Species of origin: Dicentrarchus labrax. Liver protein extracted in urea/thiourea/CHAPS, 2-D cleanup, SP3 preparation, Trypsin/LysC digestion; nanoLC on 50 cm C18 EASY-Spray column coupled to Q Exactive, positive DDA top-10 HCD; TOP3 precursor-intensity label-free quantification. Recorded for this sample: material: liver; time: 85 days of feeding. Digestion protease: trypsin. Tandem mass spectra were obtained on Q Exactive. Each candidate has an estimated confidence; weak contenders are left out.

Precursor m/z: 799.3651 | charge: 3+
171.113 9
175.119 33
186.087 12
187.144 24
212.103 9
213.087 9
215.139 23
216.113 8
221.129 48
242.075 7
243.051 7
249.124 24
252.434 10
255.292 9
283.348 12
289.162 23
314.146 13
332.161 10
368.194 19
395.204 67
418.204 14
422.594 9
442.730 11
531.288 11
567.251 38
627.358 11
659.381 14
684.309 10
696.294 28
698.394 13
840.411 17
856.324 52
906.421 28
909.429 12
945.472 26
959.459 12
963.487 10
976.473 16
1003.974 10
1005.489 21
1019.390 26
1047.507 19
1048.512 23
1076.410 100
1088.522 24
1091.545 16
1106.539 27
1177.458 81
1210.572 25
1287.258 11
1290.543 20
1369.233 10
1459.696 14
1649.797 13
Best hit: TFLKDGDEVTITGYC[Carbamidomethyl]EGDGYR
Probability correct: 99%
Mods: carbamidomethylation on C15
Monoisotopic mass: 2395.0638 Da
Cleavages seen: 12 of 20
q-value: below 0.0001
Source protein: Fumarylacetoacetase (fah, A0A8C4E9U9)
Residues: 402-422
Order not shown by the fragments: T1-F2, L3-E8, G17-D18, G19-Y20
Ion assignments:
175.119 → y1
187.144 → int(TI-CO)
215.139 → int(TI)
221.129 → a2
249.124 → b2
395.204 → y3
567.251 → y5
696.294 → y6
856.324 → y7
906.421 → b8
1005.489 → b9
1019.390 → y8
1076.410 → y9
1088.522 → b10-H2O
1106.539 → b10
1177.458 → y10
1290.543 → y11